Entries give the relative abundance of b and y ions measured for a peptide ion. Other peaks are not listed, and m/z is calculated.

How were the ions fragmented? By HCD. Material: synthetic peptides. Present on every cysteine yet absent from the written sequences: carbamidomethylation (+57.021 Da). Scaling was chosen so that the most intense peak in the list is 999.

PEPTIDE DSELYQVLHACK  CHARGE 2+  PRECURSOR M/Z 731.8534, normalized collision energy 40
147.113 258 y1
203.066 519 b2
307.143 755 y2
332.109 999 b3
378.181 692 y3
445.193 264 b4
509.761 34 y8 2+
515.240 995 y4
608.256 38 b5
628.324 506 y5
727.392 370 y6
736.315 20 b6
835.383 29 b7
855.451 181 y7
1018.514 278 y8
1131.598 62 y9

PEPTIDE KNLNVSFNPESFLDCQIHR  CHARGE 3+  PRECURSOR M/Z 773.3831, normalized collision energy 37
175.119 652 y1
243.145 117 b2
312.178 497 y2
328.690 21 b6 2+
356.229 115 b3
357.179 70 y5 2+
414.693 63 y6 2+
425.262 269 y3
459.246 46 b8 2+
470.272 97 b4
471.235 65 y7 2+
507.772 51 b9 2+
544.769 48 y8 2+
553.320 205 y4
569.341 381 b5
588.285 47 y9 2+
615.809 16 b11 2+
656.373 244 b6
701.333 128 y11 2+
713.351 999 y5
803.441 281 b7
828.378 993 y6
917.484 609 b8
941.462 681 y7
1072.515 28 b18 2+
1088.531 375 y8
1143.579 26 b10
1175.563 777 y9
1230.611 37 b11
1304.605 154 y10
1401.658 253 y11
1515.701 26 y12
1749.801 17 y14

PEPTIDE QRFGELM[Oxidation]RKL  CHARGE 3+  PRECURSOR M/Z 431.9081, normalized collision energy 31
132.102 103 y1
245.132 42 b4 2+
260.197 80 y2
282.170 59 y4 2+
285.167 157 b2
338.712 118 y5 2+
416.298 199 y3
431.744 50 y7 2+
432.235 527 b3
489.257 306 b4
505.279 80 y8 2+
517.764 75 b8 2+
563.333 283 y4
581.811 65 b9 2+
618.299 999 b5
676.417 119 y5
731.383 115 b6

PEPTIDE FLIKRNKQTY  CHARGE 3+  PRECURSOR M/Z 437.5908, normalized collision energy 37
182.081 999 y1
261.160 241 b2
283.129 341 y2
469.264 180 y7 2+
525.806 390 y8 2+
582.348 166 y9 2+
809.426 165 y6
937.521 256 y7

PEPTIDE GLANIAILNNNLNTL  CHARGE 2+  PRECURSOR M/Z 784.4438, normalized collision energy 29
132.102 186 y1
171.113 405 b2
233.150 787 y2
242.150 363 b3
347.193 191 y3
356.193 669 b4
469.277 655 b5
540.314 658 b6
574.320 67 y5
653.398 999 b7
688.362 79 y6
766.482 238 b8
802.405 108 y7
915.489 271 y8
1028.573 88 y9
1099.611 53 y10
1221.695 92 b12

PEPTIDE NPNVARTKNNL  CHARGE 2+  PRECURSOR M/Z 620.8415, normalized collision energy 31
212.103 409 b2
246.145 122 y2
326.146 98 b3
425.214 163 b4
498.273 185 b9 2+
515.294 157 y9 2+
555.294 413 b10 2+
563.820 999 y10 2+
745.432 124 y6
816.469 583 y7
881.495 231 b8
915.537 335 y8
1029.580 322 y9

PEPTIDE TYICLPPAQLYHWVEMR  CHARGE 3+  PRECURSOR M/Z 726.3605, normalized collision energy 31
175.119 48 y1
265.118 172 b2
306.159 48 y2
378.202 34 b3
538.233 33 b4
666.830 31 y10 2+
715.356 90 y11 2+
720.350 33 y5
763.882 999 y12 2+
820.424 72 y13 2+
857.409 28 y6
900.440 32 y14 2+
956.982 25 y15 2+
1020.472 48 y7
1133.556 29 y8
1332.652 20 y10
1429.704 55 y11
1526.757 44 y12

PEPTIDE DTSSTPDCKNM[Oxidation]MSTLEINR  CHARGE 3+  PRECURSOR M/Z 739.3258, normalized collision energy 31
175.119 222 y1
217.082 351 b2
402.246 234 y3
531.289 274 y4
644.373 123 y5
745.420 241 y6
756.852 282 y12 2+
832.452 541 y7
862.892 999 y14 2+
913.416 261 y15 2+
963.493 254 y8
1000.448 131 y17 2+
1110.528 94 y9
1224.571 114 y10